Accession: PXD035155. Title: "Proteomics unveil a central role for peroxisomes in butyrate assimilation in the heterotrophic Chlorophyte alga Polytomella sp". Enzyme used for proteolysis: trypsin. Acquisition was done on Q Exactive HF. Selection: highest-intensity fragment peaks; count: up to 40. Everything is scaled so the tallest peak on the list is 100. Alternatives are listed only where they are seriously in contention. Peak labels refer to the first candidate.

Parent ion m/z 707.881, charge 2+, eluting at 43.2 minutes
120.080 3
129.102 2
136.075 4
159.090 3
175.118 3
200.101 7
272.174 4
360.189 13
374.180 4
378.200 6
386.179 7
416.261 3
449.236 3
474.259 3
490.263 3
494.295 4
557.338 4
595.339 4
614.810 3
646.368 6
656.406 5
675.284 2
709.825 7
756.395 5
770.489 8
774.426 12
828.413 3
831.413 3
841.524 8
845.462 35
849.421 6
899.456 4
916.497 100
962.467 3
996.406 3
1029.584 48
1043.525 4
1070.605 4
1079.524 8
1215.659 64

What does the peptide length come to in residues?
Number of residues: 13.

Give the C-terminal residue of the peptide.
Arginine, symbol R.

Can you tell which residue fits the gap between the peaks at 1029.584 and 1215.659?
Observed 186.075, residue mass 186.079, matched to tryptophan (W).

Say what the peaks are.
y1 at 175.118, y4 at 416.261, y6 at 646.368, y7 at 774.426, y8 at 845.462, y9 at 916.497, y10 at 1029.584, y11 at 1215.659, b2 at 200.101, b3 at 386.179, imm. W at 159.090

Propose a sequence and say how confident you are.
* AQWIAAQMVALGR (0.99)

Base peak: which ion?
For m/z 916.497, the assignment is y9: the last 9 residues (AAQMVALGR), charge 1+.

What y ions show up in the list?
y1, y4, y6, y7, y8, y9, y10 and y11.

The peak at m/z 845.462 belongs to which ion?
The signal at m/z 845.462 is annotated y8: the last 8 residues (AQMVALGR), charge 1+.